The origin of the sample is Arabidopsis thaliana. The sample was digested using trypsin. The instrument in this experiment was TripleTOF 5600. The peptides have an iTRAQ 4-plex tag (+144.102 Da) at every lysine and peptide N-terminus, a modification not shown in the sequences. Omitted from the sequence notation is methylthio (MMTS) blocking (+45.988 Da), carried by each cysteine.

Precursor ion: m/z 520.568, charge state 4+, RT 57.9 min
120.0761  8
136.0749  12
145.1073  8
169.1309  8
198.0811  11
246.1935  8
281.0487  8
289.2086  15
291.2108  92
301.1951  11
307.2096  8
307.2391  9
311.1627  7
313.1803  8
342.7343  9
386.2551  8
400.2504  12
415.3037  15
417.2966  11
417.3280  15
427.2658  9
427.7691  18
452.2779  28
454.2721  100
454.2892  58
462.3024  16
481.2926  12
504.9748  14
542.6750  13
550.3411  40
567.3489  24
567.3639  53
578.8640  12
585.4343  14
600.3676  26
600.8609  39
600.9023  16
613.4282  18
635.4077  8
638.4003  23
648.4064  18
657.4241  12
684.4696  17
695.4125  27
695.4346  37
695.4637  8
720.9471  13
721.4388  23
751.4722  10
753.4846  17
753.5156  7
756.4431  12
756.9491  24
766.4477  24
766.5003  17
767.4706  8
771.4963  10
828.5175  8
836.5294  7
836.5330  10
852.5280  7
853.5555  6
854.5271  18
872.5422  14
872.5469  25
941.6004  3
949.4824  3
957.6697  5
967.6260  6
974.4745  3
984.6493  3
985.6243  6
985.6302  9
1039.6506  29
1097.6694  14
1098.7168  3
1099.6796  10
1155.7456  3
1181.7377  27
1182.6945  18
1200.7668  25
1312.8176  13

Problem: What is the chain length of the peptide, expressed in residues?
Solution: 16 residues.

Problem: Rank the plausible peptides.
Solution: KPVASTINTLAGALYK
Assignment confidence: 99%

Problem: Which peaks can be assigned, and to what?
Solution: 136.0749 (imm Y), 291.2108 (y1), 342.7343 (b4++), 386.2551 (b5++), 427.7691 (b6-H2O++), 454.2721 (y2), 550.3411 (b8++), 567.3639 (y3), 585.4343 (a3), 600.8609 (b9++), 613.4282 (b3), 638.4003 (y4), 648.4064 (b10-H2O++), 684.4696 (b4), 695.4125 (y5), 721.4388 (b12++), 753.4846 (b5-H2O), 756.9491 (b13++), 766.4477 (y6), 771.4963 (b5), 854.5271 (b6-H2O), 872.5422 (b6), 967.6260 (b7-H2O), 985.6302 (b7), 1099.6796 (b8), 1182.6945 (b9-H2O)

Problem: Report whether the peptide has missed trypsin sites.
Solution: No missed cleavages.

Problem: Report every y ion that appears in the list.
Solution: y1, y2, y3, y4, y5 and y6.